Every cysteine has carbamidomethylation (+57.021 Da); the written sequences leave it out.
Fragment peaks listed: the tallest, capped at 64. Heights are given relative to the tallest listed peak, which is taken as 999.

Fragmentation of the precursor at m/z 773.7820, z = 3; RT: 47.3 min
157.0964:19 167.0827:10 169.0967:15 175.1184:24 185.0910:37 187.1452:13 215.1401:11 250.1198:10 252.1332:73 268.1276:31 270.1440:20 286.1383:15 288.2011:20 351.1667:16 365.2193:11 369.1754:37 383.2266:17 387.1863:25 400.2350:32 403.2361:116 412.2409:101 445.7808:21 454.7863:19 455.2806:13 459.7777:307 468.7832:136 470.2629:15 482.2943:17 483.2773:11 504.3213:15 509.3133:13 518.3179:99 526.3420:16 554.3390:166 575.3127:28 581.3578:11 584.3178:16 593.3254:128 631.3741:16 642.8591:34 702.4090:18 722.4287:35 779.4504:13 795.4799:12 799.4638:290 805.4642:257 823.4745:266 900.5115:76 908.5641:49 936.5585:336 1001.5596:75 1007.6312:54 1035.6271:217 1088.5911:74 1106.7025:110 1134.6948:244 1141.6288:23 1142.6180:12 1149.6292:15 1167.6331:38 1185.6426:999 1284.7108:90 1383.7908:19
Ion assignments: 1185.6426 (y11); 936.5585 (b9); 459.7777 (b9-H2O(2+)); 799.4638 (y7); 823.4745 (b8); 805.4642 (b8-H2O); 1134.6948 (b11); 1035.6271 (b10); 554.3390 (b5); 468.7832 (b9(2+)); 593.3254 (y11(2+)); 403.2361 (b8-H2O(2+)); 1106.7025 (a11); 412.2409 (b8(2+)); 518.3179 (b10(2+)); 1284.7108 (y12); 900.5115 (y8); 1001.5596 (y9); 1088.5911 (y10); 252.1332 (internal PAT-H2O); 1007.6312 (a10); 908.5641 (a9); 1167.6331 (y11-H2O); 185.0910 (internal PS); 722.4287 (b7); 642.8591 (y12(2+)); 400.2350 (y7(2+)); 268.1276 (internal PST-H2O); 387.1863 (internal PSTT); 175.1184 (y1); 270.1440 (internal PAT); 157.0964 (internal GV); 1383.7908 (y13); 702.4090 (y6); 482.2943 (internal PATIV); 383.2266 (internal PATI); 584.3178 (y11-H2O(2+)); 526.3420 (a5); 631.3741 (y5); 169.0967 (internal PA); 286.1383 (internal PST); 509.3133 (b10-H2O(2+)); 187.1452 (internal TI-CO); 795.4799 (a8); 215.1401 (internal TI); 167.0827 (internal PS-H2O)
Proposed sequence: RQLGVPATIVVPSTTPALTIER 99%
Chemical formula: C103H179N29O31
Matched intensity: 94%
From protein: L-serine dehydratase/L-threonine deaminase (SDS, P20132)
Position in protein: 77-98
Taxon: Homo sapiens

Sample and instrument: Origin (species): Homo sapiens. Fragmentation type: HCD.